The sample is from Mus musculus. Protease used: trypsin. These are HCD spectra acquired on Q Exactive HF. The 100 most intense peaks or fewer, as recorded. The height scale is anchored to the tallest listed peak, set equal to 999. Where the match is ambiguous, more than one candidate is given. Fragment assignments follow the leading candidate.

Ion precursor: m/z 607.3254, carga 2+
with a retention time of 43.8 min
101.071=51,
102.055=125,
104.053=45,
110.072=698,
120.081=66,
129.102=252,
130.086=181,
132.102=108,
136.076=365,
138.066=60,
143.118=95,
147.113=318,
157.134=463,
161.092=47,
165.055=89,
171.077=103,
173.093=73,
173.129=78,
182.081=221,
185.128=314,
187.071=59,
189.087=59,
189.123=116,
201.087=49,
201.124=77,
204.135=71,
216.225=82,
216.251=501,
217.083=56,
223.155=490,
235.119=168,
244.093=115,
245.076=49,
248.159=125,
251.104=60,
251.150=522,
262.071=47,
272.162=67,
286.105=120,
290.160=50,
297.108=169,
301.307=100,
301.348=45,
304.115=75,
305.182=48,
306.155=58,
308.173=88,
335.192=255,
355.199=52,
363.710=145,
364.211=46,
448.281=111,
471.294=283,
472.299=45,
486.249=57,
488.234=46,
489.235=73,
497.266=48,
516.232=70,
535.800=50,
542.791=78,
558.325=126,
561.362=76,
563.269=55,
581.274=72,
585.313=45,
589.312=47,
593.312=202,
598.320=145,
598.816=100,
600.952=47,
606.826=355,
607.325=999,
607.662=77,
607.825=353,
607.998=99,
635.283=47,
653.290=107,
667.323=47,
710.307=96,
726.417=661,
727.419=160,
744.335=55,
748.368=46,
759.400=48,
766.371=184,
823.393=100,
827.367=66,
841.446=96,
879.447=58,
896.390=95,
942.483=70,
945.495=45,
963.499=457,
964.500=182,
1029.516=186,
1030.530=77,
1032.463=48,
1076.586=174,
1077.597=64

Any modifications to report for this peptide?
Nope.

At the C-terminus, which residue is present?
Lysine, written K.

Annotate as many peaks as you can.
102.055: Imm-E
110.072: Imm-H
129.102: y_1-H2O
130.086: y_1-NH3
147.113: y_1
223.155: a_2
248.159: y_2
251.150: b_2
272.162: int(LGT)
290.160: b_3-H2O
308.173: b_3
335.192: y_3
448.281: y_4
561.362: y_5
598.320: prec-H2O++
607.325: prec++
607.825: prec++ M+1
635.283: b_6-H2O
653.290: b_6
748.368: b_7-H2O
766.371: b_7
879.447: b_8
945.495: y_9-H2O
963.499: y_9
964.500: y_9 M+1
1076.586: y_10
1077.597: y_10 M+1

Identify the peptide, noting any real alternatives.
HLGTEDIISTK, 0.99

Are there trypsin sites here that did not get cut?
None were missed.

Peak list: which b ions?
b2, b3, b6, b7 and b8.

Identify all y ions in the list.
y1, y2, y3, y4, y5, y9 and y10.